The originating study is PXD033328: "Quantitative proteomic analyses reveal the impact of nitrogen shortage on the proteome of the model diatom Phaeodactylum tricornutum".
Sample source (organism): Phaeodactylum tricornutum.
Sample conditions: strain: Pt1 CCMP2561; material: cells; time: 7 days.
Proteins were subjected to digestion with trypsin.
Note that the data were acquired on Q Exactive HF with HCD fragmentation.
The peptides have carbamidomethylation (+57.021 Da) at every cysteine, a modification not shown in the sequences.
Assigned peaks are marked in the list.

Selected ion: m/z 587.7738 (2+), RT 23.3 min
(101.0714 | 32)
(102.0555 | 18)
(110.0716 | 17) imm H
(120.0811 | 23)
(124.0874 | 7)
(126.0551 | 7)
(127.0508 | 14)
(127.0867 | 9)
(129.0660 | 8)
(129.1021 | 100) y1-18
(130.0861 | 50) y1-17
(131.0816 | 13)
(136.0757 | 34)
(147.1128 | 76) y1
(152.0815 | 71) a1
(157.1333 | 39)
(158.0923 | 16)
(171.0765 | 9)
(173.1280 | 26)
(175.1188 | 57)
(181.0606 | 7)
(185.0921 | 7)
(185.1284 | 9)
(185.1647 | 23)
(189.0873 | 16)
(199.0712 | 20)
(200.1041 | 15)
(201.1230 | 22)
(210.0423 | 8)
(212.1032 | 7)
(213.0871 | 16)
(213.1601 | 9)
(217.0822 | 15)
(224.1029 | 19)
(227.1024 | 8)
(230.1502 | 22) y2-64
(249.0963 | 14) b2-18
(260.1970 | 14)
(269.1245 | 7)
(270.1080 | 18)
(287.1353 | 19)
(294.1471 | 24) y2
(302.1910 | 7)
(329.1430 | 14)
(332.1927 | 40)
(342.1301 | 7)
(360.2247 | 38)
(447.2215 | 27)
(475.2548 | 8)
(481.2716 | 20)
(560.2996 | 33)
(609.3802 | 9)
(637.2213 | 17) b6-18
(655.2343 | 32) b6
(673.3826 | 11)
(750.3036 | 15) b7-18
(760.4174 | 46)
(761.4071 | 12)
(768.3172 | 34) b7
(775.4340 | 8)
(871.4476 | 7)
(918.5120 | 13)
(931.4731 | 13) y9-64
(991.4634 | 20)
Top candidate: (ac)-HSDTGDLLM(ox)K
Reliability: low
Other candidates: n/a